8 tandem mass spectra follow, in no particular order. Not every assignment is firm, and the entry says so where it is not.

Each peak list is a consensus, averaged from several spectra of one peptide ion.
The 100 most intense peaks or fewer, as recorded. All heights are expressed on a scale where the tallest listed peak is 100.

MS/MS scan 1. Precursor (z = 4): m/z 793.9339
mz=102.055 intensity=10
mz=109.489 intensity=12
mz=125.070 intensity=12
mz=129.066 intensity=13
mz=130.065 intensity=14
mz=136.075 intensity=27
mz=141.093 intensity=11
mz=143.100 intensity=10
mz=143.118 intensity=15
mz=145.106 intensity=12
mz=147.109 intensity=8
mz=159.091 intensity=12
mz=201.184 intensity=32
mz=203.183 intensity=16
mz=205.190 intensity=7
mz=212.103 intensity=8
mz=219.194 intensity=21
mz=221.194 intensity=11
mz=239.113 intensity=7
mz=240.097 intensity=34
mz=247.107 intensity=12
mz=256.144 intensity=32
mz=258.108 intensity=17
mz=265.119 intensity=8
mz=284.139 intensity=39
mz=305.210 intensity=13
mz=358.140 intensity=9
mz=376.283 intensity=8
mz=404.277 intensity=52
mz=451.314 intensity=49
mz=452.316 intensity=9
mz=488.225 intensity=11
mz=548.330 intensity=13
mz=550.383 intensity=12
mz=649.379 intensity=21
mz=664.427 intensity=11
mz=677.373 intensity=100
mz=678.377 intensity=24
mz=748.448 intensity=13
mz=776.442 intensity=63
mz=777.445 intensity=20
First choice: [+304.2054]-VSGEVPWFGIEQEYTLLQQNVK[+304.2054], good
Explained peaks: 102.055 Imm-E; 136.075 Imm-Y; 159.091 Imm-W; 240.097 int EQ-H2O; 247.107 int YT-H2O; 256.144 int PW-CO; 258.108 int EQ; 265.119 int YT; 284.139 int PW; 305.210 tag ion; 376.283 a1; 404.277 b1; 451.314 y1; 452.316 y1 iso1; 488.225 int PWFG; 548.330 b3; 550.383 y2; 649.379 a4; 664.427 y3; 677.373 b4; 678.377 b4 iso1; 748.448 a5; 776.442 b5; 777.445 b5 iso1

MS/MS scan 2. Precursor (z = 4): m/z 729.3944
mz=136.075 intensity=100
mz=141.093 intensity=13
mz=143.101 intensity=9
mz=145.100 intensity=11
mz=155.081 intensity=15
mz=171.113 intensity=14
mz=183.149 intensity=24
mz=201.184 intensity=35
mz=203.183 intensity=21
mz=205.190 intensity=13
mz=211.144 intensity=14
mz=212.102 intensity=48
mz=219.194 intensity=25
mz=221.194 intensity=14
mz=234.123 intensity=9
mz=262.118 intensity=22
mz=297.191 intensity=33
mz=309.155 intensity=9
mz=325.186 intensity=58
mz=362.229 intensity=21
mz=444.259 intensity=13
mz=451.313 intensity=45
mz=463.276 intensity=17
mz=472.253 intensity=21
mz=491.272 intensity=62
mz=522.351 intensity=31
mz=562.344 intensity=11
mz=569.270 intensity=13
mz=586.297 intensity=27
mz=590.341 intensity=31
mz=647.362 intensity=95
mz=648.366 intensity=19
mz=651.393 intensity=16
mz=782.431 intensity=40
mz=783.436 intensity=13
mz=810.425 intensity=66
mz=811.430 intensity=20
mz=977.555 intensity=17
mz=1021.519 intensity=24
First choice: [+304.2054]-GEVGYPGGIFNPLNFAPTQEAK[+304.2054], good
Explained peaks: 136.075 Imm-Y; 155.081 int PG; 171.113 int GI; 183.149 int PL-CO; 211.144 int PL; 212.102 int NP; 234.123 int FN-CO; 262.118 int FN; 325.186 int NPL; 362.229 b1; 451.313 y1; 463.276 a2; 472.253 int IFNP; 491.272 b2; 522.351 y2; 562.344 a3; 586.297 int PGGIFN; 590.341 b3; 647.362 b4; 648.366 b4 iso1; 651.393 y3; 782.431 a5; 783.436 a5 iso1; 810.425 b5; 811.430 b5 iso1; 977.555 y6; 1021.519 b8

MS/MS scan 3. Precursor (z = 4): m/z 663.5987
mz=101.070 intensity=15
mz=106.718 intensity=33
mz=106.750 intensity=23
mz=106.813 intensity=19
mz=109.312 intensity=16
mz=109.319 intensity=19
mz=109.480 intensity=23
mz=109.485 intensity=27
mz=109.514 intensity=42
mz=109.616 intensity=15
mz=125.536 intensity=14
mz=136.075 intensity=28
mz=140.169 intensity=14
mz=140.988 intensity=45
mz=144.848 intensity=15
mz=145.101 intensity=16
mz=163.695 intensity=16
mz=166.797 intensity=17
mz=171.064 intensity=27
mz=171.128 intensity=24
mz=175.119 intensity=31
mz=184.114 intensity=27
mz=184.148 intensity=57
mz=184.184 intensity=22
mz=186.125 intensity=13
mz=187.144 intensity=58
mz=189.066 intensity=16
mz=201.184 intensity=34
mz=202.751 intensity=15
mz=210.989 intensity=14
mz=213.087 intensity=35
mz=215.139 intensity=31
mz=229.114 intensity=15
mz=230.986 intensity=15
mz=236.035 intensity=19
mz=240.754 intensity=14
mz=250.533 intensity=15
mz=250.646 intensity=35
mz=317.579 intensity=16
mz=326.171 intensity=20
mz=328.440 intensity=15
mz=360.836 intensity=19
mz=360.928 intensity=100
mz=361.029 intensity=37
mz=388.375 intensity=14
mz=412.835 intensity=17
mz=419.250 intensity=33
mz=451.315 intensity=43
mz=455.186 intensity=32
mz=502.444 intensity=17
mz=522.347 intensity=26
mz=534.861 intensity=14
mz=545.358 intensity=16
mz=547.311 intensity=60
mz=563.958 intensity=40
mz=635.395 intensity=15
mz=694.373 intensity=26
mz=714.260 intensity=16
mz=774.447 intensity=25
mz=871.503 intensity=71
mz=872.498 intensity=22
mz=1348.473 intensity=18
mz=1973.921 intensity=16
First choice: [+304.2054]-NQFPGANDFGSEVIPGATSLGLR, good
Explained peaks: 101.070 Imm-Q; 175.119 y1; 419.250 b1; 545.358 y5; 547.311 b2; 694.373 b3; 774.447 y8; 871.503 y9; 872.498 y9 iso1

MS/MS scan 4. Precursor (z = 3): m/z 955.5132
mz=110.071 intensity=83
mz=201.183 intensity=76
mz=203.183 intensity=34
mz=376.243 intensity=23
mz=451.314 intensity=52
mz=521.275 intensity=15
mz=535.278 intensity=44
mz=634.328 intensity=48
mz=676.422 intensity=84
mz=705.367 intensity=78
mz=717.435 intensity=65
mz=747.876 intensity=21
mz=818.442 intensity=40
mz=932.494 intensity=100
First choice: [+304.2054]-AEEAINHLGADSFLVTTDPQK[+304.2054], good
Explained peaks: 110.071 Imm-H; 376.243 b1; 451.314 y1; 535.278 b7^2; 634.328 b3; 676.422 y3; 705.367 b4; 747.876 b12-H2O^2; 818.442 b5; 932.494 b6

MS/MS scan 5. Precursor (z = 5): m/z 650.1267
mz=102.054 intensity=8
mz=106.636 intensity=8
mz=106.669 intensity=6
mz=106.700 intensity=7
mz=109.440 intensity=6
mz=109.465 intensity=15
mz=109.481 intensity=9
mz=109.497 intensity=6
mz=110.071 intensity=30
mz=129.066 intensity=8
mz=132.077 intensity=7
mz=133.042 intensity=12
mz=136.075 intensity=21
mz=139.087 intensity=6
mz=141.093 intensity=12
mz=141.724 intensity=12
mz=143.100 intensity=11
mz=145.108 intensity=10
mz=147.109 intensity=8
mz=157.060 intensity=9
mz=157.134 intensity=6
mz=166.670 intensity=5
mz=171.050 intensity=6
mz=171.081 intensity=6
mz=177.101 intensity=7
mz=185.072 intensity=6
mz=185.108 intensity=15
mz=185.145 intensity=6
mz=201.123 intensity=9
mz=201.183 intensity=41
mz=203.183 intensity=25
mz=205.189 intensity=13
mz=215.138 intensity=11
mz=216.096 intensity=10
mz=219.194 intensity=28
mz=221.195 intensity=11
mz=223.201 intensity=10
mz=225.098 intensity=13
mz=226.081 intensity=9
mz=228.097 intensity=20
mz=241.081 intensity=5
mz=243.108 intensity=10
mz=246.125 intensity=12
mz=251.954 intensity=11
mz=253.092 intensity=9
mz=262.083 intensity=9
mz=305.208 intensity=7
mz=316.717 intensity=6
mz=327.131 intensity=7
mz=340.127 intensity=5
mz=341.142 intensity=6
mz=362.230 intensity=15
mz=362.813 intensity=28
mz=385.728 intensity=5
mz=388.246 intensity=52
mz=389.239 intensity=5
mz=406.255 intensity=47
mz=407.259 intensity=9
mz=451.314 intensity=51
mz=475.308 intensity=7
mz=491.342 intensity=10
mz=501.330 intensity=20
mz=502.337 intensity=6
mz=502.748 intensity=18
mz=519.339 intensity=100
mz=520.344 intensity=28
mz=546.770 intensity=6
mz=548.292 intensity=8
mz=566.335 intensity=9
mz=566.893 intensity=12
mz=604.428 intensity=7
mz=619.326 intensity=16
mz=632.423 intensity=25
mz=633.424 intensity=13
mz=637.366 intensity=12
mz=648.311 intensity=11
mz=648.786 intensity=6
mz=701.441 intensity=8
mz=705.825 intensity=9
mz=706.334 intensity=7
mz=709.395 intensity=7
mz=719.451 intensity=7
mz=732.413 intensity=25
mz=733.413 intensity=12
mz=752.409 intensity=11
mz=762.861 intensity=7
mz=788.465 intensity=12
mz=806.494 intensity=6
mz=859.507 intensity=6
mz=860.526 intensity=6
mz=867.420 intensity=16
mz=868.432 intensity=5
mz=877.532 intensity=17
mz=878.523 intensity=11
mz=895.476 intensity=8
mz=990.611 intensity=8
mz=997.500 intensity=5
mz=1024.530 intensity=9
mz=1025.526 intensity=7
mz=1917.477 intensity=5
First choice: [+304.2054]-TLISSAITNQETC[+57.0215]LDGFSHDDADK[+304.2054], firm
Explained peaks: 102.054 Imm-E; 110.071 Imm-H; 133.042 Imm-C(cam); 305.208 tag ion; 340.127 int SHD; 406.255 b1; 407.259 b1 iso1; 451.314 y1; 491.342 a2; 501.330 b2-H2O; 502.337 b2-H2O iso1; 502.748 y6^2; 519.339 b2; 520.344 b2 iso1; 566.335 y2; 604.428 a3; 632.423 b3; 633.424 b3 iso1; 637.366 y3; 648.311 y9^2; 701.441 b4-H2O; 705.825 y10^2; 706.334 y10^2 iso1; 719.451 b4; 752.409 y4; 788.465 b5-H2O; 806.494 b5; 859.507 b6-H2O; 867.420 y5; 868.432 y5 iso1; 877.532 b6; 878.523 b6 iso1; 990.611 b7

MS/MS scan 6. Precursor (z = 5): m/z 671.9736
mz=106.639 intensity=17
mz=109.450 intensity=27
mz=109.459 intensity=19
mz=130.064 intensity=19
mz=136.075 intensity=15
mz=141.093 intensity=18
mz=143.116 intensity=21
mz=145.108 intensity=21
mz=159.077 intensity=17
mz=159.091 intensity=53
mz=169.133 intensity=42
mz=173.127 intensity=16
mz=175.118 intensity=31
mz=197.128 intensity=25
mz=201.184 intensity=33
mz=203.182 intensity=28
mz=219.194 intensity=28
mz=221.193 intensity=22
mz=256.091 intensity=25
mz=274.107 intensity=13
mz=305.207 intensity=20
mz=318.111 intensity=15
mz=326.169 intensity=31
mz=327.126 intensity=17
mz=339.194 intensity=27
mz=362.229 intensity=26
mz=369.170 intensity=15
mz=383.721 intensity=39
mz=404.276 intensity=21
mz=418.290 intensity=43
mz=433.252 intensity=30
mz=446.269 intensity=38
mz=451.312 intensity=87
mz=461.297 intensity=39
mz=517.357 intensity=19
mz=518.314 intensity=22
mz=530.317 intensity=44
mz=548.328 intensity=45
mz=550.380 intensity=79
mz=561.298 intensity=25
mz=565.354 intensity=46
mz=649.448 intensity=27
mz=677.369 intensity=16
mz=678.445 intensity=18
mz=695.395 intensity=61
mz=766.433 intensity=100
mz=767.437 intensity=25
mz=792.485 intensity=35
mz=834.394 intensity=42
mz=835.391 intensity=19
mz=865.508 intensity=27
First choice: [+304.2054]-GVSFAVADASILGAPVESM[+15.9949]TLNQQVVK[+304.2054], good
Explained peaks: 305.207 tag ion; 326.169 int PVE; 339.194 int LGAP; 362.229 b1; 451.312 y1; 461.297 b2; 530.317 b3-H2O; 548.328 b3; 550.380 y2; 649.448 y3; 695.395 b4; 766.433 b5; 767.437 b5 iso1

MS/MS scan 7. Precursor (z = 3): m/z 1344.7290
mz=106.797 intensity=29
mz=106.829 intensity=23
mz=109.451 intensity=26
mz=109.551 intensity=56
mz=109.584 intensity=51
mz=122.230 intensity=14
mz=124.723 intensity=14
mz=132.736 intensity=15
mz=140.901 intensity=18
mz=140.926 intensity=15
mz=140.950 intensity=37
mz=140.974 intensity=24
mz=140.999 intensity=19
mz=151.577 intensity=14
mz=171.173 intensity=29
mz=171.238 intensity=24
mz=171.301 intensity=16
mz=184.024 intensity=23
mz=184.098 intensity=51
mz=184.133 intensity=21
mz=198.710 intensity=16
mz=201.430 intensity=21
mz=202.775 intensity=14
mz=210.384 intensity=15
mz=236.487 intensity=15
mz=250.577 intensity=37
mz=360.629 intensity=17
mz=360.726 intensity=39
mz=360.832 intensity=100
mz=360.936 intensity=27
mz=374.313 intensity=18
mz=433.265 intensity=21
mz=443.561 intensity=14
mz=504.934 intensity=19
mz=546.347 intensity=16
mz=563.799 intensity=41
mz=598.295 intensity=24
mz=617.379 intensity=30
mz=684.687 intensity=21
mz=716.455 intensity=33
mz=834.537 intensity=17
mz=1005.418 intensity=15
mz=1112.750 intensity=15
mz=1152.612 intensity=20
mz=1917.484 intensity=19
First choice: [+304.2054]-QLAVMSAFLGPDQAATEQLLATDPQVAPWVQK[+304.2054], tentative
Explained peaks: 433.265 b1; 546.347 b2; 617.379 b3; 716.455 b4; 1152.612 b8

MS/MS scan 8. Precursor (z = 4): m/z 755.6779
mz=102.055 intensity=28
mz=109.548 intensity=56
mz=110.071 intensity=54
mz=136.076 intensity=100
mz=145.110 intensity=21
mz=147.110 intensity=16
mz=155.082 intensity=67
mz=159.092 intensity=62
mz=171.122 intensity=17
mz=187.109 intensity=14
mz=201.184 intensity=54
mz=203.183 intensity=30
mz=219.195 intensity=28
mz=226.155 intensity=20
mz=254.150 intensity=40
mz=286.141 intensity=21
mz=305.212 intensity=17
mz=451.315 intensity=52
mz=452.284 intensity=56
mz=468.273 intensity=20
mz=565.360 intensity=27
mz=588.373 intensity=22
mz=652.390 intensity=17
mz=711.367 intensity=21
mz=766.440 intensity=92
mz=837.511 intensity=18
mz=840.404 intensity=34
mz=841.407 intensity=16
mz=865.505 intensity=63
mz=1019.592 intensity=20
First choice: [+304.2054]-FLSNVPGVYAIGDVIPGPM[+15.9949]LAHK[+304.2054], good
Explained peaks: 110.071 Imm-H; 136.076 Imm-Y; 155.082 int PG; 254.150 int VPG; 286.141 int IGD; 305.212 tag ion; 451.315 y1; 452.284 b1; 565.360 b2; 588.373 y2; 652.390 b3; 766.440 b4; 837.511 a5; 865.505 b5; 1019.592 b7

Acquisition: organism=Arabidopsis thaliana. Fragmentation was carried out by HCD.